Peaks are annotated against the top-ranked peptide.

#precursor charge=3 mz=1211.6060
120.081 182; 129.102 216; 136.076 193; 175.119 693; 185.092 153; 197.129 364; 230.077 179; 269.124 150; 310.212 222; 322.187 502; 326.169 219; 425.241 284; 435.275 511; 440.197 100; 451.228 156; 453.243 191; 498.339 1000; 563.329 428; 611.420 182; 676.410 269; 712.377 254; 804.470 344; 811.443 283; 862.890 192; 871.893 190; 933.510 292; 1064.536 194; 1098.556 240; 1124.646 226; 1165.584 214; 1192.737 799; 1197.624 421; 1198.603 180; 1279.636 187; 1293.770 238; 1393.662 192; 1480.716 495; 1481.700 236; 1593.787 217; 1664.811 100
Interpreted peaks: y1 +R = 175.119, y2 +F = 322.187, y3 +L = 435.275, y4 +Q = 563.329, y5 +L = 676.410, y6 +Q = 804.470, y7 +E = 933.510, y8 +M = 1064.536, y9 +T = 1165.584, y10 +N = 1279.636, y11 +N = 1393.662, y12 +S = 1480.716, y13 +L = 1593.787, y14 +A = 1664.811, b6 = 712.377, b7 +V = 811.443, b10 +TDA = 1098.556, b11 +V = 1197.624, b16²⁺ = 871.893, b4-NH3 = 451.228, b16-H2O²⁺ = 862.890, int ND = 230.077, int PNQL = 453.243, imm. F = 120.081
Candidate: KPNQLMVTDAVNDDNSIIALSNNTMEQLQLFR (confidence 99%)
PTMs: none | Calculated monoisotopic mass: 3631.7974 Da | Mass error: -0.3 ppm | Backbone bonds with an ion: 19 of 31 | Residues the ladder does not order: K1-M6, T8-A10, N12-S16

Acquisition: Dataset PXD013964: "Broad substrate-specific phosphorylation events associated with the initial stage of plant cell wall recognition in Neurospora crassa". Species sampled: Neurospora crassa. Conditions of this sample: strain: FGSC 2489; genotype: wild type; medium: Vogel's salts, pre-grown on 2% sucrose; treatment: glucomannodextrins; dose: 2 mM; time: 2 minute. The digest was prepared with trypsin. MS/MS acquired on Q Exactive.